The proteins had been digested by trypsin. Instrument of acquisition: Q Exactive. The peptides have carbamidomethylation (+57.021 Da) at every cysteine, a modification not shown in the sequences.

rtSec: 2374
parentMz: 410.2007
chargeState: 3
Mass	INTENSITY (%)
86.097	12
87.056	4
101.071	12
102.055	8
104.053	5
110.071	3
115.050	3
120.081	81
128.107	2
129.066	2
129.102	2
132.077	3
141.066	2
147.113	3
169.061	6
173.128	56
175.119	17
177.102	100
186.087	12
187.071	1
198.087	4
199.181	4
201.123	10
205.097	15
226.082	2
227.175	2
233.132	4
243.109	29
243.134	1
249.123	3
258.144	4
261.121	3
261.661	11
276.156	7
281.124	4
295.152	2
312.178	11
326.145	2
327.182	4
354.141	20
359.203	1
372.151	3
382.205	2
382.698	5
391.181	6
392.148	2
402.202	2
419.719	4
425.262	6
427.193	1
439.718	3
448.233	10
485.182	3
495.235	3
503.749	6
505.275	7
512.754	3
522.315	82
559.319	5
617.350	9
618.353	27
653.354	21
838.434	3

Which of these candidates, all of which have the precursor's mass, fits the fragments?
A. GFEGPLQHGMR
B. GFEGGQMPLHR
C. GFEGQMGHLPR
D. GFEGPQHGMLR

B. Count of matched b and y ions: 6 for A, 12 for B, 8 for C and 6 for D.

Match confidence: 0.99
Labelled peaks: y1 = 175.119, y2 = 312.178, y3 = 425.262, y4 = 522.315, y4²⁺ = 261.661, y5 = 653.354, y5²⁺ = 327.182, y7 = 838.434, y7²⁺ = 419.719, y8²⁺ = 448.233, y9²⁺ = 512.754, b2 = 205.097, y2-NH3 = 295.152, y6-NH3²⁺ = 382.698, y8-NH3²⁺ = 439.718, y9-H2O²⁺ = 503.749, a2 = 177.102, internal GG-CO = 87.056, internal GG = 115.050, internal EG-H2O = 169.061, internal GQ = 186.087, internal EG = 187.071, internal GGQ = 243.109, internal EGGQ = 372.151, imm L/I = 86.097, imm Q = 101.071, imm E = 102.055, imm M = 104.053, imm H = 110.071, imm F = 120.081